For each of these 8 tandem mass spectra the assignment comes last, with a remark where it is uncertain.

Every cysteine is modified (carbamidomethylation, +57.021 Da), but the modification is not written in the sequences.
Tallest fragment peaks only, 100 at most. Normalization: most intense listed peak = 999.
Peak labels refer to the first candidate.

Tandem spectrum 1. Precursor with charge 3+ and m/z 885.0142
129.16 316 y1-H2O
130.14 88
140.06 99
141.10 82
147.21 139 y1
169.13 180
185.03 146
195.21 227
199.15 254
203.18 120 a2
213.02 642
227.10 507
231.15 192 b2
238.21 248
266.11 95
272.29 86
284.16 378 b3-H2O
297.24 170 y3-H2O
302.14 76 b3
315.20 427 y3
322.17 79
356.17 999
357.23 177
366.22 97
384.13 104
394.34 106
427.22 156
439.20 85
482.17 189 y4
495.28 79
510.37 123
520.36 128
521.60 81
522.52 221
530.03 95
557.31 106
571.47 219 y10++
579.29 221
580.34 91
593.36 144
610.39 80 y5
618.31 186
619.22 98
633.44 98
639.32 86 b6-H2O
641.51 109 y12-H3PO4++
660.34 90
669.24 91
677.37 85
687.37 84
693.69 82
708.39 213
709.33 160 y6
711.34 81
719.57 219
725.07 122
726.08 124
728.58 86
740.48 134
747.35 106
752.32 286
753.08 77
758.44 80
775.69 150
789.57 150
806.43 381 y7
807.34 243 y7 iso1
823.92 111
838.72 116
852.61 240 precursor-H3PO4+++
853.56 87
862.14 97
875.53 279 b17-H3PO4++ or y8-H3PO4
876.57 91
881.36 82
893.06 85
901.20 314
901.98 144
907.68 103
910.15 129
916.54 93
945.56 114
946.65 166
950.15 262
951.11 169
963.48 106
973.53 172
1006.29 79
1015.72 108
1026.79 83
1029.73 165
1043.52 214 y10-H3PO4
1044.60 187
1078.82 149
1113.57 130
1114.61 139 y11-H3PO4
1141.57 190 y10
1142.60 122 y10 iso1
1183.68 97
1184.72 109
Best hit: ETAPEEPGS[Phospho]PAKS[Phospho]APAS[Phospho]PVQS[Phospho]PAK - very strong, 99%
Elemental formula: C100H165N27O49P4; Matched intensity: 27%; Source protein: Beta-adducin (ADD2, P35612); Species: Homo sapiens

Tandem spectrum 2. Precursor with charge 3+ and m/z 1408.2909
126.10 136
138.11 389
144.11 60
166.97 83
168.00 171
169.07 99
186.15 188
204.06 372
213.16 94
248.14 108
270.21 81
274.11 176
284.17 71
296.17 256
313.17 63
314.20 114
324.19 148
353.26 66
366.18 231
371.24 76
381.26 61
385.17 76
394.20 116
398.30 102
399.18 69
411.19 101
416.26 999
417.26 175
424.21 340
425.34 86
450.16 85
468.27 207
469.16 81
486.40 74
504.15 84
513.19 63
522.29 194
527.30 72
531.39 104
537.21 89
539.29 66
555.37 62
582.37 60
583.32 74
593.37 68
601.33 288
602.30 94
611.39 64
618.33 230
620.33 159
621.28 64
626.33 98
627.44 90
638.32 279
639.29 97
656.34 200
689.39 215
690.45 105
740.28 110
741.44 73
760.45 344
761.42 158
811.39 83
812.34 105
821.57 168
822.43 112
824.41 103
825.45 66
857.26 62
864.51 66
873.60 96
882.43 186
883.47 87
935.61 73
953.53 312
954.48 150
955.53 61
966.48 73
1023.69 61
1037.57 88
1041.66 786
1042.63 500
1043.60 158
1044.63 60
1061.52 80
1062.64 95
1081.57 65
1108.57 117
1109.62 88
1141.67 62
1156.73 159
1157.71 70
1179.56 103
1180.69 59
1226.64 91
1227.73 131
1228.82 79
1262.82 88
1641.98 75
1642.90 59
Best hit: unknown

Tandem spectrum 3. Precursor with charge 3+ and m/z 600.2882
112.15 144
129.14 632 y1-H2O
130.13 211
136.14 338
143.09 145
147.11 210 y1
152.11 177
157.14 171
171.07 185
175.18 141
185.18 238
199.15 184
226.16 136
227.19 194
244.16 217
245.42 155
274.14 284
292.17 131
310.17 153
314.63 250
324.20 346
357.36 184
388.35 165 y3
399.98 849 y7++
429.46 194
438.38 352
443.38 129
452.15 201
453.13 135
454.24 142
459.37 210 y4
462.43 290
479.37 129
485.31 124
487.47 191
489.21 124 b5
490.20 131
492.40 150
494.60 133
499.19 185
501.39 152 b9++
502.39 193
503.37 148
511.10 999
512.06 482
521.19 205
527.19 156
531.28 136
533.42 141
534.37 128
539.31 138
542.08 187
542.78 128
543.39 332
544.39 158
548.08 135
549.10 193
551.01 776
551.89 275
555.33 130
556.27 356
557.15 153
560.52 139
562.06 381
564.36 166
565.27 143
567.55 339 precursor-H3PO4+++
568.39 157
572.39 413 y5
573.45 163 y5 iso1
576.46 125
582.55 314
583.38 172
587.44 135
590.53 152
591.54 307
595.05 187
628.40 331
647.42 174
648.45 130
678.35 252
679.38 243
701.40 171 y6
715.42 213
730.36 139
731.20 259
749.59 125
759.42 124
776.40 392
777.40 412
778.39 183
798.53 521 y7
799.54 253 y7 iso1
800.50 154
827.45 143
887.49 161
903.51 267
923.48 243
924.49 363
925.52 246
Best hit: KVSSSSES[Phospho]EPELAQLK - weak, 50% or KVSSSS[Phospho]ESEPELAQLK - very weak, 25% or KVS[Phospho]SSSESEPELAQLK - very weak, 10% or KVSS[Phospho]SSESEPELAQLK - very weak, 5%
Source protein: Ankyrin-2 (ANK2, Q01484); Species: Homo sapiens

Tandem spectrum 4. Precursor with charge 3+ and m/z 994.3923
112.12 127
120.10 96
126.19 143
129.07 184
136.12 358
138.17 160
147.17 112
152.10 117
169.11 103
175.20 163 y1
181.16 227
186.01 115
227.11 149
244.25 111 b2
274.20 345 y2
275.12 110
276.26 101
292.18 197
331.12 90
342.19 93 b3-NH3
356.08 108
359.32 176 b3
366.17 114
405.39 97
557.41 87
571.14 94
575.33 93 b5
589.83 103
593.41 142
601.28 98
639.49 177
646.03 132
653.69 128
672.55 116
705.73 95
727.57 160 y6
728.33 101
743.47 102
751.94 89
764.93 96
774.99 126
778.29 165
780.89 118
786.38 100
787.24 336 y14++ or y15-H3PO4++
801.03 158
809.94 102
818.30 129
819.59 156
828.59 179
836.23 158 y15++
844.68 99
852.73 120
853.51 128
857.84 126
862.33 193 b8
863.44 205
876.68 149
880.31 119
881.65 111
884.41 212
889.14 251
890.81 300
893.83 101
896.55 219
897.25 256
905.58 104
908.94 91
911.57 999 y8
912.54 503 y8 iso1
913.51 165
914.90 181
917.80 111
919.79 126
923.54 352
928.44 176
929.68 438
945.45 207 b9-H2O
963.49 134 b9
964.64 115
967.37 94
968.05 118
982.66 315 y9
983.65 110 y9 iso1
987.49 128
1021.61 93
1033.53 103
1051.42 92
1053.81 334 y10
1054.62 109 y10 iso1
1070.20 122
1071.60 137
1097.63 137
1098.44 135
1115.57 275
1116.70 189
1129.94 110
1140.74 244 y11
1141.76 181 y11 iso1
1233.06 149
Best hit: SRDESASETS[Phospho]T[Phospho]PS[Phospho]EHSAAPSPQVEVR - moderate, 65% or SRDESASET[Phospho]ST[Phospho]PS[Phospho]EHSAAPSPQVEVR - very weak, 10% or SRDESASET[Phospho]S[Phospho]T[Phospho]PSEHSAAPSPQVEVR - very weak, 5%
Source protein: Unconventional myosin-XVIIIa (MYO18A, Q92614); Species: Homo sapiens

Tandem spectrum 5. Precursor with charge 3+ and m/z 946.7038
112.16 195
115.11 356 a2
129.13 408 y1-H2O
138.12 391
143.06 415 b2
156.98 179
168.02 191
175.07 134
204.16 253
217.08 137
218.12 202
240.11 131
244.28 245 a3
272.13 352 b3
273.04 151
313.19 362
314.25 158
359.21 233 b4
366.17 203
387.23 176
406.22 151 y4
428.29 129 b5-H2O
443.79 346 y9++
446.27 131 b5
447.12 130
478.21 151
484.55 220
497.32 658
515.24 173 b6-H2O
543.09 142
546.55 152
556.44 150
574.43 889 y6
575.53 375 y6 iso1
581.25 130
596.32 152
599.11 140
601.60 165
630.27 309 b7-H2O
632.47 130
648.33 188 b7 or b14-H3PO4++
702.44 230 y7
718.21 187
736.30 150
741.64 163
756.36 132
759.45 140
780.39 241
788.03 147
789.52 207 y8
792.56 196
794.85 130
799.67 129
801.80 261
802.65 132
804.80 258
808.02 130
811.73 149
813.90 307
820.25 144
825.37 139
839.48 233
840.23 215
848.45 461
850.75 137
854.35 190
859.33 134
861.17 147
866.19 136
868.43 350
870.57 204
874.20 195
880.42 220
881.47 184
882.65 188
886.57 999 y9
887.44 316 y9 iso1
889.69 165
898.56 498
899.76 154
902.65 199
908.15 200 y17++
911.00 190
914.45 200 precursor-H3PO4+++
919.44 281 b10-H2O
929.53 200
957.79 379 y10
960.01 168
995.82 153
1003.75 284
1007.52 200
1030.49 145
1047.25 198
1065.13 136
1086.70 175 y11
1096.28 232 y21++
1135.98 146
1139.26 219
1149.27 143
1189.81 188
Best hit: AAESSSDSSDSDSS[Phospho]EDDEAPSKPAGTTK - weak, 45% or AAESSSDSSDSDS[Phospho]SEDDEAPSKPAGTTK - weak, 40% or AAESSSDSSDS[Phospho]DSSEDDEAPSKPAGTTK - very weak, 10%
Source protein: Nucleolar and coiled-body phosphoprotein 1 (NOLC1, Q14978); Species: Homo sapiens

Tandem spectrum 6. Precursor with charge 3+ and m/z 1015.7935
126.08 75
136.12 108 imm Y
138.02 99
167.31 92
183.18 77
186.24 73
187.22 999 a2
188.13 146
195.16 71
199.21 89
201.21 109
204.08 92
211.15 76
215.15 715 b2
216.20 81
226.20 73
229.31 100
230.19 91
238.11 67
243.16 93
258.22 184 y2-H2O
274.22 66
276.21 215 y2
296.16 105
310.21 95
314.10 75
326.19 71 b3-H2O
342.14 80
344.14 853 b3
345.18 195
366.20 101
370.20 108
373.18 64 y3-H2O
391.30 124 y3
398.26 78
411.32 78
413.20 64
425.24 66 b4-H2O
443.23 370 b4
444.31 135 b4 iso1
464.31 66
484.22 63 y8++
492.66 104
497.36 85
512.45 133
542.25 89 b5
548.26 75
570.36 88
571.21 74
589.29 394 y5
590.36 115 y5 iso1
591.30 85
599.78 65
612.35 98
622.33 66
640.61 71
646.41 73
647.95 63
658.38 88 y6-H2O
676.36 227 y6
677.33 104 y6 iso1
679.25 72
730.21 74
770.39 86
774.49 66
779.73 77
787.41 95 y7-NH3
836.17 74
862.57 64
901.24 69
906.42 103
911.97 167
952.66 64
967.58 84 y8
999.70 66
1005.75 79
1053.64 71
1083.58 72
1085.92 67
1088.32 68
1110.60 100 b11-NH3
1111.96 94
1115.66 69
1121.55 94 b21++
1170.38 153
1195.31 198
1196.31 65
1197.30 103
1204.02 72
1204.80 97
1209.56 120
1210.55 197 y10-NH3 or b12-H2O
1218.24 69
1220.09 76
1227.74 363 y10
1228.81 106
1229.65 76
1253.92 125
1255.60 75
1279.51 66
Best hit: TLEVVSPSQSVTGSAGHT[Phospho]PYYQSPTDEK - moderate, 65% or TLEVVSPSQSVTGS[Phospho]AGHTPYYQSPTDEK - very weak, 15%

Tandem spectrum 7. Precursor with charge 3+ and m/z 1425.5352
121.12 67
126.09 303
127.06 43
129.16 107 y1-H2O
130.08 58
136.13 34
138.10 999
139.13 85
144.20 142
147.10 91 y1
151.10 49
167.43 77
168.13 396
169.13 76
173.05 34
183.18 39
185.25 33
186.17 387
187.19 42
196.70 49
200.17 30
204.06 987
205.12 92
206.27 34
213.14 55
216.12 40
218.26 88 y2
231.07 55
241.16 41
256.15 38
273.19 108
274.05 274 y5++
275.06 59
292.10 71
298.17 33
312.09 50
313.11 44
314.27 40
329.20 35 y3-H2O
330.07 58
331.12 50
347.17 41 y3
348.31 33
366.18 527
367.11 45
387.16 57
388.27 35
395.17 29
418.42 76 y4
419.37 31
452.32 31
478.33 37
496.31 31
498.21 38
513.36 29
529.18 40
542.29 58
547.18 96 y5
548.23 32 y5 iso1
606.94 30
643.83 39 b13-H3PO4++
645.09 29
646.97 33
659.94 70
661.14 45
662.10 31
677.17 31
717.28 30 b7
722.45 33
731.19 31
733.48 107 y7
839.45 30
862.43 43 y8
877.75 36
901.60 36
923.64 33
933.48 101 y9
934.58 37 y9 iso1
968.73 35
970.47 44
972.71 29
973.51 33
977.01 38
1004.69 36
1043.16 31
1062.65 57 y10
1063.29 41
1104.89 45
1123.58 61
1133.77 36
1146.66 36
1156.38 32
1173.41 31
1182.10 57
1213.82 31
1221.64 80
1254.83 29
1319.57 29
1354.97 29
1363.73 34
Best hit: SDQAEEGGS[Phospho]EKEGS[Phospho]SEKEEGEQEEGETEAEAEGEEAEAK - very weak, 25% or SDQAEEGGS[Phospho]EKEGSSEKEEGEQEEGET[Phospho]EAEAEGEEAEAK - very weak, 20% or SDQAEEGGS[Phospho]EKEGSS[Phospho]EKEEGEQEEGETEAEAEGEEAEAK - very weak, 20% or SDQAEEGGSEKEGSS[Phospho]EKEEGEQEEGET[Phospho]EAEAEGEEAEAK - very weak, 10%

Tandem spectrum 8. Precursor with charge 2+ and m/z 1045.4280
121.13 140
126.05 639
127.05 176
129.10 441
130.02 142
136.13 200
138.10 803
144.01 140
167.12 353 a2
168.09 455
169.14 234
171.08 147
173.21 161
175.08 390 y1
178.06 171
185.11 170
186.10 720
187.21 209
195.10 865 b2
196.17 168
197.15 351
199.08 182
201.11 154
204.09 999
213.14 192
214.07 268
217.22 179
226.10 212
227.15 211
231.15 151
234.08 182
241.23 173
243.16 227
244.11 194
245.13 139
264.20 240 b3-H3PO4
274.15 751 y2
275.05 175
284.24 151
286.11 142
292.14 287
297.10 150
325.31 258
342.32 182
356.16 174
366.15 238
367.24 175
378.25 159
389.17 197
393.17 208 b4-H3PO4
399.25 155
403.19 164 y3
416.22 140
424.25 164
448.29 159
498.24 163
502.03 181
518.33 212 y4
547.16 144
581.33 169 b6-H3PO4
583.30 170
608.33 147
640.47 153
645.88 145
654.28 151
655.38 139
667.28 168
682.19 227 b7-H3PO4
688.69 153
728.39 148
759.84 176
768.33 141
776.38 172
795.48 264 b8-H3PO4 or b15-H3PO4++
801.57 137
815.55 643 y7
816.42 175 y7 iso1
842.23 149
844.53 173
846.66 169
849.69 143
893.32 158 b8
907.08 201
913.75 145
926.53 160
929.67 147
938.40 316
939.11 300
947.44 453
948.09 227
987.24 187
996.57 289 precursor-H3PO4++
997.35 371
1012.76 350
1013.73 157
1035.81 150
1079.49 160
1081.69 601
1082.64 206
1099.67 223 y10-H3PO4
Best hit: GHS[Phospho]ETSTLSS[Phospho]QPSIDEVR - very weak, 35% or GHS[Phospho]ETSTLS[Phospho]SQPSIDEVR - very weak, 35% or GHSETS[Phospho]TLSS[Phospho]QPSIDEVR - very weak, 5% or GHSETS[Phospho]TLS[Phospho]SQPSIDEVR - very weak, 5%

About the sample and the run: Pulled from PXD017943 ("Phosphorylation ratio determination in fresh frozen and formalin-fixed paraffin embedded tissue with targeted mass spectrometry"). Organism: Homo sapiens. Spectrometer: Orbitrap Fusion Lumos. The fragment scans are low resolution (about ±0.5 m/z).